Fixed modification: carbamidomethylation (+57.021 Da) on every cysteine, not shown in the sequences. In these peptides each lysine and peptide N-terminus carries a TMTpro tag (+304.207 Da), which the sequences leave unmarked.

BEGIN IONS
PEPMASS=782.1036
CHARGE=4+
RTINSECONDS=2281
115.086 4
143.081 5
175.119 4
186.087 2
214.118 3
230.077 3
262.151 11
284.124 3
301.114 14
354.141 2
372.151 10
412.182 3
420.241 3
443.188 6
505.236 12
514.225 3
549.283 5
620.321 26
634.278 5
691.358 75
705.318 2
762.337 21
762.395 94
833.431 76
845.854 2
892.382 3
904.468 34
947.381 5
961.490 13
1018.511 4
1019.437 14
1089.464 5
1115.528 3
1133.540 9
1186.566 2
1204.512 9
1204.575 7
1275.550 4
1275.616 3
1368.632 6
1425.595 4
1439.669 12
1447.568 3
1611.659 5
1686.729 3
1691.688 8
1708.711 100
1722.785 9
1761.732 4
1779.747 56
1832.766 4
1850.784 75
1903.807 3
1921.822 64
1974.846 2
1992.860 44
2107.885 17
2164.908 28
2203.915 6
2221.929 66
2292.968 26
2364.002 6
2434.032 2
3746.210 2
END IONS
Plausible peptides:
1. DEAAAAAGGDAAAAPGEQAGGAGAEGAEGGESR, carrying a sodium ion in place of a proton (+21.982 Da) at an undetermined site (confidence 90%)
Observed mass: 3124.385 Da
Ion assignments:
* 115.086 = int AA-CO
* 143.081 = int AA
* 175.119 = y_1
* 186.087 = int AGG
* 214.118 = int AAA
* 230.077 = int GGD
* 262.151 = y_2
* 301.114 = int AGGD
* 420.241 = b_1
* 505.236 = y_5
* 549.283 = b_2
* 620.321 = b_3
* 634.278 = y_6
* 691.358 = b_4
* 705.318 = y_7
* 762.337 = y_8
* 762.395 = b_5
* 833.431 = b_6
* 845.854 = y_19-H2O++
* 904.468 = b_7
* 961.490 = b_8
* 1018.511 = b_9
* 1019.437 = y_11
* 1115.528 = b_10-H2O
* 1133.540 = b_10
* 1186.566 = b_11-H2O
* 1204.512 = y_14
* 1204.575 = b_11
* 1275.550 = y_15
* 1275.616 = b_12
* 1611.659 = y_18
* 1691.688 = y_19-NH3
* 1708.711 = y_19
* 1722.785 = b_17
* 1761.732 = y_20-H2O
* 1779.747 = y_20
* 1832.766 = y_21-H2O
* 1850.784 = y_21
* 1903.807 = y_22-H2O
* 1921.822 = y_22
* 1974.846 = y_23-H2O
* 1992.860 = y_23
* 2107.885 = y_24
* 2164.908 = y_25
* 2203.915 = y_26-H2O
* 2221.929 = y_26
* 2292.968 = y_27
* 2364.002 = y_28

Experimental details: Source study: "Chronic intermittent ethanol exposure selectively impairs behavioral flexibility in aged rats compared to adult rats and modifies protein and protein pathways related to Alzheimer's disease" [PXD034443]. The specimen is from Rattus norvegicus. Experimental condition: material: hippocampus; time: aged (70 weeks old at start); tmt mix: ethanol gavage and water gavage rats; fraction: 20. Peptides were generated by digestion with trypsin. Instrument | Q Exactive HF.